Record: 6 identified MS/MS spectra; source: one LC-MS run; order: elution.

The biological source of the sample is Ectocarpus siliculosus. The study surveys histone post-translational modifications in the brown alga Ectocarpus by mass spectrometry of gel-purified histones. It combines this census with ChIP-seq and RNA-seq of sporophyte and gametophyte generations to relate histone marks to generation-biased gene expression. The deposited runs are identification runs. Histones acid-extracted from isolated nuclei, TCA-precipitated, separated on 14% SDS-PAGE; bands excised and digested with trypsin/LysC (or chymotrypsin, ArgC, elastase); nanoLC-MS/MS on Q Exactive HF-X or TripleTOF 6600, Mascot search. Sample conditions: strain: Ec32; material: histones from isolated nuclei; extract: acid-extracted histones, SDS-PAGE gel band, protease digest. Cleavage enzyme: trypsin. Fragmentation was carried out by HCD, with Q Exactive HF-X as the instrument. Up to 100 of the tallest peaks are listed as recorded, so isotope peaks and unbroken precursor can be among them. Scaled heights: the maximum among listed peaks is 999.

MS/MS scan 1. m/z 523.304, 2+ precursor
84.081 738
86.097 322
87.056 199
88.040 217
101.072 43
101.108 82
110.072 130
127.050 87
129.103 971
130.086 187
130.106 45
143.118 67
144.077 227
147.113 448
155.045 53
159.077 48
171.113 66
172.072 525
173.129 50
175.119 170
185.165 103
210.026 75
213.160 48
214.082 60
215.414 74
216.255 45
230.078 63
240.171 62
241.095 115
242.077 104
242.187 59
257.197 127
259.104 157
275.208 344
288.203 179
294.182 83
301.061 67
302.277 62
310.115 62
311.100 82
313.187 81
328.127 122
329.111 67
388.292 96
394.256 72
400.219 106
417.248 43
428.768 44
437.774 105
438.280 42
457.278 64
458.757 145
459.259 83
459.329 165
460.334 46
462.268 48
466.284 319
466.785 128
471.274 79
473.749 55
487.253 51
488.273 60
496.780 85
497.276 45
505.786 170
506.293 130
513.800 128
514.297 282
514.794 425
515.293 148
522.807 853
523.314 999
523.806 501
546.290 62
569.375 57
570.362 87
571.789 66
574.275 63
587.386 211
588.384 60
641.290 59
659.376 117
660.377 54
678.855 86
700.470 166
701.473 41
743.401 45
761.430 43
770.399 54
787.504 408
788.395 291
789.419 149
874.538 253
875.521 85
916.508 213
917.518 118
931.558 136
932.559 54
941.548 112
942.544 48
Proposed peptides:
- NGSSIQAIKK, probability 0.99
Modifications: none
Order not fixed by the main ion series: none
Annotated peaks: 147.113 y1, 275.208 y2, 388.292 y3, 459.329 y4, 587.386 y5, 700.470 y6, 787.504 y7, 394.256 y7 2+, 874.538 y8, 437.774 y8 2+, 931.558 y9, 466.284 y9 2+, 172.072 b2, 259.104 b3, 129.103 y1-H2O, 130.086 y1-NH3, 257.197 y2-H2O, 570.362 y5-NH3, 428.768 y8-H2O 2+, 457.278 y9-H2O 2+, 155.045 b2-NH3, 241.095 b3-H2O, 242.077 b3-NH3, 328.127 b4-H2O, 329.111 b4-NH3, 641.290 b7-NH3, 87.056 a1, 144.077 a2, 514.297 prec-H2O 2+, 514.794 prec-NH3 2+, 242.187 internal IK, 313.187 internal IQA, 400.219 internal SIQA, 84.081 imm(K-NH3), 86.097 imm(L/I), 101.072 imm(Q), 101.108 imm(K), 130.106 y1-H2O isotope, 438.280 y8 2+ isotope, 460.334 y4 isotope, 466.785 y9 2+ isotope, 515.293 prec-NH3 2+ isotope, 588.384 y5 isotope, 701.473 y6 isotope, 932.559 y9 isotope

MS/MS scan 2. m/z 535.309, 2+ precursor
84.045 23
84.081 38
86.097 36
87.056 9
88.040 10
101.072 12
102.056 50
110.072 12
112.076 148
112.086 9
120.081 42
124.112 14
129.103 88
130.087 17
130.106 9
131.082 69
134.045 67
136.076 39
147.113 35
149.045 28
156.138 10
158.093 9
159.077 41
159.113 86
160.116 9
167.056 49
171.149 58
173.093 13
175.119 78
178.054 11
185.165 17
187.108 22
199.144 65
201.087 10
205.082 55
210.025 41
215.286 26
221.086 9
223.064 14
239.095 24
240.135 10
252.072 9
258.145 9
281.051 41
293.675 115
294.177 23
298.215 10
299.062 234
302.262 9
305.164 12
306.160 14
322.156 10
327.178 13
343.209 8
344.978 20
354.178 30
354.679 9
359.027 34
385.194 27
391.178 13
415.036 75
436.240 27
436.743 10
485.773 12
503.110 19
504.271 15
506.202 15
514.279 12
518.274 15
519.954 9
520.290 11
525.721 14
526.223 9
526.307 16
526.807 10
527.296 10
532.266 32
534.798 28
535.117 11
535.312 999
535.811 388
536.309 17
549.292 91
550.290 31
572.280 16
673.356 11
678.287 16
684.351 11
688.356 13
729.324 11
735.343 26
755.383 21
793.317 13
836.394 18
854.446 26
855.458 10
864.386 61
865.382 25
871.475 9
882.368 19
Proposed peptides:
- VVVADSRAPR, probability 0.99
Modifications: none
Order not fixed by the main ion series: A4-D5, S6-R7, A8-P9
Annotated peaks: 175.119 y1, 343.209 y3, 293.675 y5 2+, 871.475 y8, 436.240 y8 2+, 485.773 y9 2+, 199.144 b2, 298.215 b3, 158.093 y1-NH3, 755.383 y7-NH3, 854.446 y8-NH3, 171.149 a2, 526.307 prec-H2O 2+, 535.312 prec 2+, 88.040 imm(D), 112.086 imm(R-NH3), 294.177 y5 2+ isotope, 436.743 y8 2+ isotope, 526.807 prec-H2O 2+ isotope, 535.811 prec 2+ isotope, 536.309 prec 2+ 2nd isotope

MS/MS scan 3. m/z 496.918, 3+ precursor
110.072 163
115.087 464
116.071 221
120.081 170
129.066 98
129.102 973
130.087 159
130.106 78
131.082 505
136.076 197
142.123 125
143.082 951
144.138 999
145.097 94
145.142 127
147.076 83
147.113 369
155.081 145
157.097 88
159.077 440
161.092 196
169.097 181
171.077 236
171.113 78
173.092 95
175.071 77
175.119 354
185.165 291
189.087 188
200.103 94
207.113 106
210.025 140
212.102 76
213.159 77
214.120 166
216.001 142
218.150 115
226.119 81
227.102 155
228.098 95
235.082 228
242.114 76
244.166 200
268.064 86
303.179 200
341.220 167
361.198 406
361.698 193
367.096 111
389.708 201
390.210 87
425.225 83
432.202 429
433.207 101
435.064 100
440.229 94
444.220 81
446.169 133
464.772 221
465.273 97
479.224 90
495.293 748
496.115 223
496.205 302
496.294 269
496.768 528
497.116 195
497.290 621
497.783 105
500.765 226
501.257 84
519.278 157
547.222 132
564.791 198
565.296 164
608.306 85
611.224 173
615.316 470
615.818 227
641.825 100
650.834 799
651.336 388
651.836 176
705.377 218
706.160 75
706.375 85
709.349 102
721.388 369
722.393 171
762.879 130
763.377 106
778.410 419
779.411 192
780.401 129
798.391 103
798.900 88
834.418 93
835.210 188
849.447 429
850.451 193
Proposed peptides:
- STATQIERPSDAGR, probability 0.99
Modifications: none
Order not fixed by the main ion series: S1-T2, E7-D11, A12-G13
Annotated peaks: 175.119 y1, 303.179 y3, 444.220 y8 2+, 500.765 y9 2+, 564.791 y10 2+, 615.316 y11 2+, 650.834 y12 2+, 189.087 b2, 641.825 y12-H2O 2+, 171.077 b2-H2O, 242.114 b3-H2O, 161.092 a2, 565.296 y10 2+ isotope, 615.818 y11 2+ isotope, 651.336 y12 2+ isotope, 651.836 y12 2+ 2nd isotope

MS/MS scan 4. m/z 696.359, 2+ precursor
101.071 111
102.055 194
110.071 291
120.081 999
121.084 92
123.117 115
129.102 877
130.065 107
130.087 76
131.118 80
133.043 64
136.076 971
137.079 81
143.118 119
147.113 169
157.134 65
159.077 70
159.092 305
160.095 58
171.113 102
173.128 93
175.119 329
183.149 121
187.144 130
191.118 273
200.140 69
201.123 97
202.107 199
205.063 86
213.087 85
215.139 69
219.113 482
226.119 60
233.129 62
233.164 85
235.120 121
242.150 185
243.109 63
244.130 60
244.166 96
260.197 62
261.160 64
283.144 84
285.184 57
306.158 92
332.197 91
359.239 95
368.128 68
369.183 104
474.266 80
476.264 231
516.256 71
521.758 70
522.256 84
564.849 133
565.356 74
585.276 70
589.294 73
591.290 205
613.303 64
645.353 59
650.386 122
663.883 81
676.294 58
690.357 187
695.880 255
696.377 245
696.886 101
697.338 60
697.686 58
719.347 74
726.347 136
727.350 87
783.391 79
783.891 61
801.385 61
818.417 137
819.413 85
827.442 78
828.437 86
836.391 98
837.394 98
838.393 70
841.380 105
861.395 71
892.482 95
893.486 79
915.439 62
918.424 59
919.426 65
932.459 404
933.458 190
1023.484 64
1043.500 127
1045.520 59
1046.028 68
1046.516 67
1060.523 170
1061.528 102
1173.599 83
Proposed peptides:
- AFLQNQVDGLMR, probability 0.99
Modifications: none
Order not fixed by the main ion series: A1-F2, G9-L10
Annotated peaks: 175.119 y1, 306.158 y2, 476.264 y4, 591.290 y5, 690.357 y6, 818.417 y7, 932.459 y8, 1060.523 y9, 1173.599 y10, 219.113 b2, 332.197 b3, 801.385 y7-NH3, 915.439 y8-NH3, 1043.500 y9-NH3, 521.758 y9-H2O 2+, 522.256 y9-NH3 2+, 191.118 a2, 101.071 imm(Q), 120.081 imm(F), 121.084 imm(F) isotope, 933.458 y8 isotope, 1061.528 y9 isotope

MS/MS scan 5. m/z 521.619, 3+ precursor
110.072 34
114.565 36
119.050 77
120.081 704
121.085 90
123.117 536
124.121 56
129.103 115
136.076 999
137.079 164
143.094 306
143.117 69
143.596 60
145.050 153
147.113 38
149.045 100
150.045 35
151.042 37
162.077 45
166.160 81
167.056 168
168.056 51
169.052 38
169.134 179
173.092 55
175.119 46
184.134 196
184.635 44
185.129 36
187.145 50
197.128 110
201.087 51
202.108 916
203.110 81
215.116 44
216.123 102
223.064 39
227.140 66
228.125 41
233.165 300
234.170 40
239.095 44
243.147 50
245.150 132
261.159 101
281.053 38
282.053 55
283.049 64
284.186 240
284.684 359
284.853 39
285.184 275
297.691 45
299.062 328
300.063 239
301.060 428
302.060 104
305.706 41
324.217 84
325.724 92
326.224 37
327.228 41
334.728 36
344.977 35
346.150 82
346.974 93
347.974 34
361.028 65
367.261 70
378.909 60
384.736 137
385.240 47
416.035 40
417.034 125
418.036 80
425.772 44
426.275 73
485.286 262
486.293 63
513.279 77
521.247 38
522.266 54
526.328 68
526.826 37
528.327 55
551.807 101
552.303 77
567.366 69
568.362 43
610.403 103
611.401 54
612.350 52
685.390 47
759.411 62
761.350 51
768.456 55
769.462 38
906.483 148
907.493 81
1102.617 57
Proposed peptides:
- FLAEPVFFVHATGK, probability 0.99
Modifications: none
Order not fixed by the main ion series: F1-L2, A3-E4, P5-V6, H10-G13
Annotated peaks: 147.113 y1, 513.279 y5, 612.350 y6, 759.411 y7, 906.483 y8, 1102.617 y10, 551.807 y10 2+, 261.159 b2, 129.103 y1-H2O, 243.147 b2-H2O, 233.165 a2, 110.072 imm(H), 120.081 imm(F), 121.085 imm(F) isotope, 234.170 a2 isotope, 907.493 y8 isotope

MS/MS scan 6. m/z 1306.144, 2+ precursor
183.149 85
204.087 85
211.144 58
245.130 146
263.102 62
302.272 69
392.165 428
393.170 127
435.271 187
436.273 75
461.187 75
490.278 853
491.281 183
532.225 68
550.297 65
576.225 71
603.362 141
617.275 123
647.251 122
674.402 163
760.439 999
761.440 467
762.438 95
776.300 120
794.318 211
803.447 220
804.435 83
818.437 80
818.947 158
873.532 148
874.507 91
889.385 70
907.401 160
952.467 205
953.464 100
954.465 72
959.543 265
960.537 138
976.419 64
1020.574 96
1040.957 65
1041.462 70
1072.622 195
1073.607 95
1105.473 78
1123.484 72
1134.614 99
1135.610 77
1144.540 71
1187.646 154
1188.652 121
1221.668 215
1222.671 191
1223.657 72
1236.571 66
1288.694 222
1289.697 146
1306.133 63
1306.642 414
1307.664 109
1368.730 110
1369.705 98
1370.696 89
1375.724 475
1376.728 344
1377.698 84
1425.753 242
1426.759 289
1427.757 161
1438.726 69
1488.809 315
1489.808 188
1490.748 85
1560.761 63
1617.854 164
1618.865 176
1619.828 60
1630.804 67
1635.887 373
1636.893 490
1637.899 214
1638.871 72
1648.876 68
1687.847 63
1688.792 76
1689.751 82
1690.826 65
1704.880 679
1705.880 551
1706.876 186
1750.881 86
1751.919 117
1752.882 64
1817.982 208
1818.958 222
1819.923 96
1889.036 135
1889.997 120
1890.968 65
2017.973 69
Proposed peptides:
- FDTTEEAISELSTDLGVEALPAFR, probability 0.99
Modifications: none
Order not fixed by the main ion series: F1-D2, T3-E6, G16-V17, P21-R24
Annotated peaks: 490.278 y4, 603.362 y5, 674.402 y6, 803.447 y7, 959.543 y9, 1072.622 y10, 1187.646 y11, 1288.694 y12, 1375.724 y13, 1488.809 y14, 1617.854 y15, 1704.880 y16, 1817.982 y17, 1889.036 y18, 263.102 b2, 794.318 b7, 907.401 b8, 1123.484 b10, 1236.571 b11, 1687.847 y16-NH3, 576.225 b5-H2O, 776.300 b7-H2O, 889.385 b8-H2O, 976.419 b9-H2O, 1105.473 b10-H2O, 461.187 internal TTEE, 491.281 y4 isotope, 960.537 y9 isotope, 1188.652 y11 isotope, 1289.697 y12 isotope, 1376.728 y13 isotope, 1489.808 y14 isotope, 1618.865 y15 isotope, 1705.880 y16 isotope, 1706.876 y16 2nd isotope